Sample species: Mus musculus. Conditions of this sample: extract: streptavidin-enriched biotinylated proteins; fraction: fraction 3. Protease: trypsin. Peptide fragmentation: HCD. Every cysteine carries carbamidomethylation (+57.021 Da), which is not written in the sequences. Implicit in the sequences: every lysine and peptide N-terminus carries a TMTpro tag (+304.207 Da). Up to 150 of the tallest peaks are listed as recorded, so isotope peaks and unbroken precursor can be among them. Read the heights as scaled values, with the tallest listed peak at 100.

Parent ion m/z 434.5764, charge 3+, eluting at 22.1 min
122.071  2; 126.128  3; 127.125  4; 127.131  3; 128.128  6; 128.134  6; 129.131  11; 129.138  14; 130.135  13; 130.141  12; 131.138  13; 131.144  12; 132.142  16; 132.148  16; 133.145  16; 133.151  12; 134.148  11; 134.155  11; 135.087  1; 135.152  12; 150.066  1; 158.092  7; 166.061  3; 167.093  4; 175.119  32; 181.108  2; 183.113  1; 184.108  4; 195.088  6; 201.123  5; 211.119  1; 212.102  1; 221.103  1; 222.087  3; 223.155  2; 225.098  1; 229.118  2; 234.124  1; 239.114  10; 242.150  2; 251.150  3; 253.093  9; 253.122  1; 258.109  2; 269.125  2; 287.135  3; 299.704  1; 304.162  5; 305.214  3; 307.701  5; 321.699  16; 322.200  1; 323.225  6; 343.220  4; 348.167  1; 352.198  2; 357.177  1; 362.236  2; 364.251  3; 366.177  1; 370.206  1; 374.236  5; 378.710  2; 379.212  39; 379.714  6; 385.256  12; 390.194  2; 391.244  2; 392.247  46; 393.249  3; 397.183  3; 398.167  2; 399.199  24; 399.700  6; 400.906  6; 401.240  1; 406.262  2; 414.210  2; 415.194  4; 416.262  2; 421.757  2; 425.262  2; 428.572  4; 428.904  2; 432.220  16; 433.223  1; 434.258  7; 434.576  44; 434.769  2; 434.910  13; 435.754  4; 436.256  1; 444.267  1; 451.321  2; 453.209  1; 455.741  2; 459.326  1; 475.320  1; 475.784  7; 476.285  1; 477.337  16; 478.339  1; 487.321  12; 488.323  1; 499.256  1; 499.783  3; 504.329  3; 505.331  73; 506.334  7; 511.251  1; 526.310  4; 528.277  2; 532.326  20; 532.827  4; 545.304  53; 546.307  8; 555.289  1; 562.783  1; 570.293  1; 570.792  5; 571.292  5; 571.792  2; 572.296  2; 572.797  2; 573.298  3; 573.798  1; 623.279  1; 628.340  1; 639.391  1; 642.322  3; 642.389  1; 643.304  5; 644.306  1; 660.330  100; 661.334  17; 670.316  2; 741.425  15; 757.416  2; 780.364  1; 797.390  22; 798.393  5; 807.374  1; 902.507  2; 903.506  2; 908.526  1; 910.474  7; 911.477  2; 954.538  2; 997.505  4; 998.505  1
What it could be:
  SLHDLQER (confidence 0.99)
Modified residues: only the fixed ones; Formula: C49[13C]7H93N15[15N]2O18; Precursor error: +1.0 ppm; Bond coverage: 7 of 7; From protein: Stromal interaction molecule 1 (Stim1, P70302); Protein's organism: Mus musculus; Precursor neutral mass: 1300.707 Da; Specificity: one end was not made by the enzyme; Residues the ladder does not order: none
Matched peaks:
- reporter, 126.128
- reporter, 127.125
- reporter, 127.131
- reporter, 128.128
- reporter, 128.134
- reporter, 129.131
- reporter, 129.138
- reporter, 130.135
- reporter, 130.141
- reporter, 131.138
- reporter, 131.144
- reporter, 132.142
- reporter, 132.148
- reporter, 133.145
- reporter, 133.151
- reporter, 134.148
- reporter, 134.155
- reporter, 135.152
- y1-NH3, 158.092
- y1, 175.119
- int DL-CO, 201.123
- int LH-CO, 223.155
- int HD-CO, 225.098
- int DL, 229.118
- int LQ, 242.150
- int LH, 251.150
- int HD, 253.093
- int QE, 258.109
- y2-NH3, 287.135
- y2, 304.162
- cleaved tag, 305.214
- b3++, 321.699
- b3++ M+1, 322.200
- int DLQ, 357.177
- a1, 364.251
- int LHD, 366.177
- b4-H2O++, 370.206
- b4++, 379.212
- b4++ M+1, 379.714
- y6-H2O++, 390.194
- b1, 392.247
- b1 M+1, 393.249
- y6++, 399.199
- y6++ M+1, 399.700
- y3-H2O, 414.210
- y3-NH3, 415.194
- parent-H2O+++, 428.572
- parent-H2O+++ M+1, 428.904
- y3, 432.220
- y3 M+1, 433.223
- parent+++, 434.576
- parent+++ M+1, 434.910
- y7++, 455.741
- a2, 477.337
- a2 M+1, 478.339
- b2-H2O, 487.321
- b2-H2O M+1, 488.323
- b6++, 499.783
- b2, 505.331
- b2 M+1, 506.334
- y4-NH3, 528.277
- y4, 545.304
- y4 M+1, 546.307
- y5-H2O, 642.322
- b3, 642.389
- y5-NH3, 643.304
- y5-NH3 M+1, 644.306
- y5, 660.330
- y5 M+1, 661.334
- b4, 757.416
- y6-NH3, 780.364
- y6, 797.390
- y6 M+1, 798.393
- y7, 910.474
- y7 M+1, 911.477